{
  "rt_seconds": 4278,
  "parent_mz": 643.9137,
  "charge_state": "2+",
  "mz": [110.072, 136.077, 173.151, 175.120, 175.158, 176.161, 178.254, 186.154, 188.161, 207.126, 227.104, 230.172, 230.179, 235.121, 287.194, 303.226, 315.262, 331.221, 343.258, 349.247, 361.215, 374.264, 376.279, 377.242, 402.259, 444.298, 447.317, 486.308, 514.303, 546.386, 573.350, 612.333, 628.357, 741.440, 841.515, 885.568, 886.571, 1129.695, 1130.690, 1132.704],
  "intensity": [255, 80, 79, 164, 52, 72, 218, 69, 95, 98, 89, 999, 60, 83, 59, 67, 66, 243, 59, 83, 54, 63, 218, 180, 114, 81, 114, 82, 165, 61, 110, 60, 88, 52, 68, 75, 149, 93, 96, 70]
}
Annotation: 376.279 y1 +K[TMT6plex], 447.317 y2 +A, 546.386 y3 +V, 885.568 y6 +PEI, 331.221 b1 +[TMT6plex]-T, 402.259 b2 +A, 628.357 b4 +PE, 741.440 b5 +I, 303.226 a1, 374.264 a2, 230.172 whole tag
Peptide: [TMT6plex]-TAPEIVAK[TMT6plex] (confident, 99%)
Mods: a TMT 6/10/11-plex tag on the N-terminus and a TMT 6/10/11-plex tag on K8
Molecular formula: C53[13C]8H105N11[15N]2O16
Backbone bonds with an ion: 6 of 7
Organism: Desulfitobacterium hafniense

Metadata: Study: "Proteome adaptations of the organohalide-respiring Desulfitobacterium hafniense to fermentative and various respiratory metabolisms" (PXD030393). Material from Desulfitobacterium hafniense DCB-2 was analysed. Sample details: strain: DCB-2; material: cells; extract: OFF-Gel peptide fraction; fraction: 07. The protein sample was treated with trypsin for digestion. Acquired on Orbitrap Fusion Lumos with HCD.